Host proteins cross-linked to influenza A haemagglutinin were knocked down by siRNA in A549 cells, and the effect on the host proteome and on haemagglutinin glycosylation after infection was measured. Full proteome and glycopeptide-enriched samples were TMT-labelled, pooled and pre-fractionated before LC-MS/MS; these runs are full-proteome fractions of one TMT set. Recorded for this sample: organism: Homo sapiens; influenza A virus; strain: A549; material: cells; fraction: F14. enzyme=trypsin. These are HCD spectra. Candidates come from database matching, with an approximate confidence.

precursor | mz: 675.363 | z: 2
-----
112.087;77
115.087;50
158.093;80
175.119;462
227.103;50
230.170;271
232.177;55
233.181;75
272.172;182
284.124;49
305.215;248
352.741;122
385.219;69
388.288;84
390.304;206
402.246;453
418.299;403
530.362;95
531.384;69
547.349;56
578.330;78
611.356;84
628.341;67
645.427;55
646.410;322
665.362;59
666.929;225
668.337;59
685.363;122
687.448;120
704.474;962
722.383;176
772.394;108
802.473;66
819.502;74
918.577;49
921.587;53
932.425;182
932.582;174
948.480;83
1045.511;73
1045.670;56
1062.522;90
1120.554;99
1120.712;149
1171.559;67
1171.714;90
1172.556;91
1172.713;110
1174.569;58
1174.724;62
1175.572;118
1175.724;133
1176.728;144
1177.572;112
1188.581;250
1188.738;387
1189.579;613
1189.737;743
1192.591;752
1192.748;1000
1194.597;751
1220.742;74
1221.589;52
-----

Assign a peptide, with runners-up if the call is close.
{"(+304.21)-LC(+57.02)SGPEGGLR": "confident, 99%"}

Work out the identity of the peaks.
175.119 y1 +R | 402.246 y4 +GGL | 628.341 y6 +PE | 685.363 y7 +G | 772.394 y8 +S | 932.425 y9 +C(+57.02) | 418.299 b1 +(+304.21)-L | 578.330 b2 +C(+57.02) | 665.362 b3 +S | 722.383 b4 +G | 948.480 b6 +PE | 1062.522 b8 +GG | 158.093 y1-NH3 | 385.219 y4-NH3 | 668.337 y7-NH3 | 390.304 a1 | 284.124 internal GPE | 112.087 R-NH3 immonium | 305.215 cleaved tag

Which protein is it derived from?
Zinc finger ZZ-type and EF-hand domain-containing protein 1 (ZZEF1, O43149, Homo sapiens), residues 1068 to 1077.

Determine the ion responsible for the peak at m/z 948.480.
At m/z 948.480 the ion is b6, which denotes the first 6 residues (LCSGPE), charge 1+.

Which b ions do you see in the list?
b1, b2, b3, b4, b6 and b8.